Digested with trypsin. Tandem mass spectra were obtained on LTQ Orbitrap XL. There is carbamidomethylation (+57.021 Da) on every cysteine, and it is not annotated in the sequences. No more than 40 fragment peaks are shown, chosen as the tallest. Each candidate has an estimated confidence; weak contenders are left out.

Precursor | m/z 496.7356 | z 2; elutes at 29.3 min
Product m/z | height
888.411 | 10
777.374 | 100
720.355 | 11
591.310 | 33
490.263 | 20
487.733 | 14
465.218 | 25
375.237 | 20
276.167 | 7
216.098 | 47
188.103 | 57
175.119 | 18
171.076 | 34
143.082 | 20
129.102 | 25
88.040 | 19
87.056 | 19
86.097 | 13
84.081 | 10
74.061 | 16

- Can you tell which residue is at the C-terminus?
  It is arginine (R).

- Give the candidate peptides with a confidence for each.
  NTGETDVTR (prob. 99%)

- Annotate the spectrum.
  * 74.061 = T immonium
* 87.056 = a1
* 88.040 = D immonium
* 175.119 = y1
* 188.103 = a2
* 216.098 = b2
* 276.167 = y2
* 375.237 = y3
* 487.733 = parent-H2O²⁺
* 490.263 = y4
* 591.310 = y5
* 720.355 = y6
* 777.374 = y7

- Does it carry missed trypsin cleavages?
  Zero missed sites.

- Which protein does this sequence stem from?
  Glutathione S-transferase family protein (PP_3742, Q88GI1), residues 120 to 128.

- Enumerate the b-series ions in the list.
  b2.

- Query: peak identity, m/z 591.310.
  The signal at m/z 591.310 corresponds to y5, namely the last 5 residues (TDVTR), charge 1+.